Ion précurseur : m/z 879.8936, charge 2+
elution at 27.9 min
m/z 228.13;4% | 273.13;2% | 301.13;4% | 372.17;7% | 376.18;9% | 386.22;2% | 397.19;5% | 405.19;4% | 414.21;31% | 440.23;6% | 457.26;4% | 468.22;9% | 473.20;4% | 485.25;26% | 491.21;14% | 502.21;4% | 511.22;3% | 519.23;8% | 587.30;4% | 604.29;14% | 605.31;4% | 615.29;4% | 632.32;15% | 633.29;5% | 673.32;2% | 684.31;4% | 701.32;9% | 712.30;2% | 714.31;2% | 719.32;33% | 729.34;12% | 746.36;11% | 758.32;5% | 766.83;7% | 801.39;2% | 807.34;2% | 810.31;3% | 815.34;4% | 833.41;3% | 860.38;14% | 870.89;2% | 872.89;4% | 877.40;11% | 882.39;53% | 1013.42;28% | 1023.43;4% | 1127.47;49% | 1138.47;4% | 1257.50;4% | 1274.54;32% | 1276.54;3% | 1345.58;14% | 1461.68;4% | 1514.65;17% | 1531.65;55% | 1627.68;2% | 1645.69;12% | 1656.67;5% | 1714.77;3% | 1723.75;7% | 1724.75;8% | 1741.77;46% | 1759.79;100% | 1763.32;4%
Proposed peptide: LNWAFNMYDLDGDGK
Confidence: 99%
PTMs: none | Elemental formula: C79H111N19O25S | Calculated mass: 1757.7719 Da | Share of listed intensity explained: 64% | Cleavages seen: 11 of 14 | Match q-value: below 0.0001 | Source protein: Visinin-like protein 1 (Vsnl1, P62761) | Location: 101-115 | Protein's organism: Mus musculus | Neutral mass: 1757.773 Da
Fragment annotation: 376.18 y4, 491.21 y5, 604.29 y6, 719.32 y7, 882.39 y8, 1013.42 y9, 1127.47 y10, 1274.54 y11, 1345.58 y12, 1531.65 y13, 1645.69 y14, 228.13 b2, 414.21 b3, 485.25 b4, 632.32 b5, 746.36 b6, 877.40 b7, 473.20 y5-H2O, 1257.50 y11-NH3, 1627.68 y14-H2O, 397.19 b3-NH3, 468.22 b4-NH3, 615.29 b5-NH3, 729.34 b6-NH3, 860.38 b7-NH3, 1023.43 b8-NH3, 1138.47 b9-NH3, 386.22 a3, 457.26 a4, 870.89 parent-H2O 2+, 273.13 internal NW-CO, 301.13 internal NW, 372.17 internal NWA

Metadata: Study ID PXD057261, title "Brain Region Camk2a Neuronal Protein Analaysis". Taxon: Mus musculus. Experimental condition: extract: BONCAT-labelled protein enrichment (DBCO beads). Protein cleavage by trypsin. Tandem mass spectra were obtained on timsTOF Pro.